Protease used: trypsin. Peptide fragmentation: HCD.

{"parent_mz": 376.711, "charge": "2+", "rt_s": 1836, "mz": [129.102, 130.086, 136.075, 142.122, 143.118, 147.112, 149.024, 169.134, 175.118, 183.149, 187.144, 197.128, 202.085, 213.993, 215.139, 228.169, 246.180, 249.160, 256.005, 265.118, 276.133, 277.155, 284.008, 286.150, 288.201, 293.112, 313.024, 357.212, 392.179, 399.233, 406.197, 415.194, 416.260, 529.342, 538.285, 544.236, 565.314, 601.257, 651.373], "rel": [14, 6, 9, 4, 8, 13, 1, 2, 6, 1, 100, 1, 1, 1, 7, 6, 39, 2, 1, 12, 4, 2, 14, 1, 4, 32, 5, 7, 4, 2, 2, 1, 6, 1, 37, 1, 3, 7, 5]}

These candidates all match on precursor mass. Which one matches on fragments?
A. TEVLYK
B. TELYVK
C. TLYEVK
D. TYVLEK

Best fit: C
How many b and y ions match? 2 for A, 3 for B, 5 for C and 3 for D.

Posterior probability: 90%
Assigned peaks: y1 147.11; y2 246.18; y4 538.29; y5 651.37; b2 215.14; y1-H2O 129.10; y1-NH3 130.09; y2-H2O 228.17; y3-H2O 357.21; b2-H2O 197.13; a2 187.14; internal-LY-CO 249.16; internal-YE-CO 265.12; internal-LY 277.16; internal-YE 293.11; internal-YEV 392.18; internal-LYE 406.20; imm(Y) 136.08